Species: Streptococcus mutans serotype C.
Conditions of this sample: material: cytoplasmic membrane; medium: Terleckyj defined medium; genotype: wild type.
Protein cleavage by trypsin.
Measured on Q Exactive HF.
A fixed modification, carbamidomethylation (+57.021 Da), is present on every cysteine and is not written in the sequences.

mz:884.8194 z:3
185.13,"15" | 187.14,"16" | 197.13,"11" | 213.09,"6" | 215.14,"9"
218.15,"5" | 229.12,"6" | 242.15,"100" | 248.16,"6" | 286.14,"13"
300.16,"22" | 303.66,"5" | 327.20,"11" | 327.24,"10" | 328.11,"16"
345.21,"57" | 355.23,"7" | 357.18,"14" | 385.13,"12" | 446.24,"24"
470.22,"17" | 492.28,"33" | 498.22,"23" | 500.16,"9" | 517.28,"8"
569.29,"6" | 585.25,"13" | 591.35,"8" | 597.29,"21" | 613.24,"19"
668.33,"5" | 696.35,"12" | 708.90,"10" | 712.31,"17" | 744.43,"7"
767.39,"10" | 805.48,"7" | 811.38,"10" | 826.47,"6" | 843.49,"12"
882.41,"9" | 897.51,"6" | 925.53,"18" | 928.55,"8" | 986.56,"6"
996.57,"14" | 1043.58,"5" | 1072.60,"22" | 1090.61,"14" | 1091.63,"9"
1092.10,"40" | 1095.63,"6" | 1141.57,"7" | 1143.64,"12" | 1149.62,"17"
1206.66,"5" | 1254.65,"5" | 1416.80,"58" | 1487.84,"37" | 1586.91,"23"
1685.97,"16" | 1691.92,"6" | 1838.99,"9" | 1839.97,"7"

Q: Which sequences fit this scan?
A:
1. GIAIDPDDGIVVAPTKGEVTLVFPTK | 0.99

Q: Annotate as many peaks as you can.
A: [(185.13, "int IA"), (187.14, "int TL-CO"), (197.13, "int TL-H2O"), (213.09, "int DP"), (215.14, "int TL"), (229.12, "int ID"), (242.15, "b3"), (248.16, "y2"), (286.14, "int DGI"), (300.16, "int AID"), (327.20, "y3-H2O"), (327.24, "a4"), (328.11, "int DPD"), (345.21, "y3"), (355.23, "b4"), (385.13, "int PDDG"), (492.28, "y4"), (498.22, "int PDDGI"), (591.35, "y5"), (597.29, "int PDDGIV"), (708.90, "y13++"), (744.43, "y14++"), (805.48, "y7"), (843.49, "y16++"), (1043.58, "y20++"), (1072.60, "y10-H2O"), (1090.61, "y10"), (1092.10, "y21++"), (1149.62, "y22++"), (1416.80, "y13"), (1487.84, "y14"), (1586.91, "y15"), (1685.97, "y16")]

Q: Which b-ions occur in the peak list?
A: b3 and b4.

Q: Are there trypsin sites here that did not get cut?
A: 1 in total, after K16.

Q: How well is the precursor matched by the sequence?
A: The theoretical value, m/z 884.8213, yields a relative error of -2.2 ppm.

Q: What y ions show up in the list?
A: y2, y3, y4, y5, y7, y10, y13, y14, y15, y16, y20, y21 and y22.